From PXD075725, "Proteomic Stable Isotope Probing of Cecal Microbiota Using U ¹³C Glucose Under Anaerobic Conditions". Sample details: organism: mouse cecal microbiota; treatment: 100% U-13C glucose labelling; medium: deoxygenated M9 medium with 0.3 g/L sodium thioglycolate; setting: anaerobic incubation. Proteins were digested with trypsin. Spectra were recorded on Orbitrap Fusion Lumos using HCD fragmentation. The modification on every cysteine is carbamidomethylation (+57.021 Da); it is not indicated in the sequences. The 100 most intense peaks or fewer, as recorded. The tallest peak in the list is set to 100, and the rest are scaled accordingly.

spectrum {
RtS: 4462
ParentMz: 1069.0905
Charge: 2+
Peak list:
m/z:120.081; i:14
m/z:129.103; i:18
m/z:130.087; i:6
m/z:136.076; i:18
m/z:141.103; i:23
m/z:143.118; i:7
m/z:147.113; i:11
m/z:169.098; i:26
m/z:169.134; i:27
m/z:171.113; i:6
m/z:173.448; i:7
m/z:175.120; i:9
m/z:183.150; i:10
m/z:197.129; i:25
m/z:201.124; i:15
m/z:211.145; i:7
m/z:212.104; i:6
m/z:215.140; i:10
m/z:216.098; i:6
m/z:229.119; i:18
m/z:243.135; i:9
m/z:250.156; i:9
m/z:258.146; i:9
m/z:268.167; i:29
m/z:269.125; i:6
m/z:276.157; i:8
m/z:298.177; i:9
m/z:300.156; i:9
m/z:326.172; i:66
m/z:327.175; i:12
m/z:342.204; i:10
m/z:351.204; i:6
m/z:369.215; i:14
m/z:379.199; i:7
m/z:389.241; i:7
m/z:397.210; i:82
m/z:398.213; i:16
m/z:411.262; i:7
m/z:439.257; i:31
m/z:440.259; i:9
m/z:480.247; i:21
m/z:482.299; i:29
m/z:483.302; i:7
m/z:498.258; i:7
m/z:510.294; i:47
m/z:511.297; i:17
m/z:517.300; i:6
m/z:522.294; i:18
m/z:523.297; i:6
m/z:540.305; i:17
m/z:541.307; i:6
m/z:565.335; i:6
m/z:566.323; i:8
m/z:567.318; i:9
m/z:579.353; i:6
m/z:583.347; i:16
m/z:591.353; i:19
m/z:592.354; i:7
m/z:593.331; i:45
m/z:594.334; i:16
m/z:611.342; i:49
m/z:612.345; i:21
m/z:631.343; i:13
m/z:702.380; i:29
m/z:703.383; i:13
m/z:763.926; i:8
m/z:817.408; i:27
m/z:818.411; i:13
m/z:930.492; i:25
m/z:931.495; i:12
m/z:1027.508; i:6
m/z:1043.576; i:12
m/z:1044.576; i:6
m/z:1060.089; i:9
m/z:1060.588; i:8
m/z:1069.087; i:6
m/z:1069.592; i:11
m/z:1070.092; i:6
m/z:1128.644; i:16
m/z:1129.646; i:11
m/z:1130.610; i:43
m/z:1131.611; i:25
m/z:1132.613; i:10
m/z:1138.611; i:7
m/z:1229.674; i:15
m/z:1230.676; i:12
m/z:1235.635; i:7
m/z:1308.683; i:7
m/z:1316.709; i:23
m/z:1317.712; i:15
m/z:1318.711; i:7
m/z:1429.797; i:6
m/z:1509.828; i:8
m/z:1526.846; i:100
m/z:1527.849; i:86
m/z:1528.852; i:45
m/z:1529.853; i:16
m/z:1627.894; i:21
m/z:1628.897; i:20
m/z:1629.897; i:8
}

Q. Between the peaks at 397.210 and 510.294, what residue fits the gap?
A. The step is 113.084; leucine or isoleucine (L/I) has residue mass 113.084 and matches it.

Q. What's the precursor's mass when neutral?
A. First m/z − 1.00728, then × 2: 2136.166 Da.

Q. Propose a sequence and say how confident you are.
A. APVELTPLSVSIIDANQIEK (confidence 99%)

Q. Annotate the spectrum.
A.
* 129.10 = y_1-H2O
* 130.09 = y_1-NH3
* 141.10 = a_2
* 147.11 = y_1
* 169.10 = b_2
* 169.13 = int PV-CO
* 183.15 = int PL-CO
* 197.13 = int PV
* 201.12 = int LS
* 211.15 = int PL
* 215.14 = int LT
* 229.12 = int VE
* 243.14 = int EL
* 250.16 = b_3-H2O
* 258.15 = y_2-H2O
* 268.17 = b_3
* 276.16 = y_2
* 298.18 = int PLS
* 300.16 = int IDA
* 326.17 = int PVE
* 327.18 = int PVE isotope
* 342.20 = int VEL
* 369.22 = a_4
* 379.20 = b_4-H2O
* 389.24 = y_3
* 397.21 = b_4
* 398.21 = b_4 isotope
* 439.26 = int PVEL
* 440.26 = int PVEL isotope
* 482.30 = a_5
* 483.30 = a_5 isotope
* 510.29 = b_5
* 511.30 = b_5 isotope
* 517.30 = y_4
* 540.31 = int PVELT
* 541.31 = int PVELT isotope
* 583.35 = a_6
* 593.33 = b_6-H2O
* 594.33 = b_6-H2O isotope
* 611.34 = b_6
* 612.35 = b_6 isotope
* 631.34 = y_5
* 702.38 = y_6
* 703.38 = y_6 isotope
* 763.93 = y_14 2+
* 817.41 = y_7
* 818.41 = y_7 isotope
* 930.49 = y_8
* 931.50 = y_8 isotope
* 1043.58 = y_9
* 1044.58 = y_9 isotope
* 1060.09 = p-H2O 2+
* 1060.59 = p-H2O 2+ isotope
* 1130.61 = y_10
* 1131.61 = y_10 isotope
* 1132.61 = y_10 2nd isotope
* 1229.67 = y_11
* 1230.68 = y_11 isotope
* 1316.71 = y_12
* 1317.71 = y_12 isotope
* 1318.71 = y_12 2nd isotope
* 1429.80 = y_13
* 1509.83 = y_14-NH3
* 1526.85 = y_14
* 1527.85 = y_14 isotope
* 1528.85 = y_14 2nd isotope
* 1529.85 = y_14 3rd isotope
* 1627.89 = y_15
* 1628.90 = y_15 isotope
* 1629.90 = y_15 2nd isotope

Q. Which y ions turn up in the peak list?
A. y1, y2, y3, y4, y5, y6, y7, y8, y9, y10, y11, y12, y13, y14 and y15.

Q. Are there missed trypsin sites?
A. No.

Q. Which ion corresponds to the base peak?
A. The ion y_14 gives the peak at m/z 1526.846; it corresponds to the last 14 residues (PLSVSIIDANQIEK), charge 1+.

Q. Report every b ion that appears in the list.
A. b2, b3, b4, b5 and b6.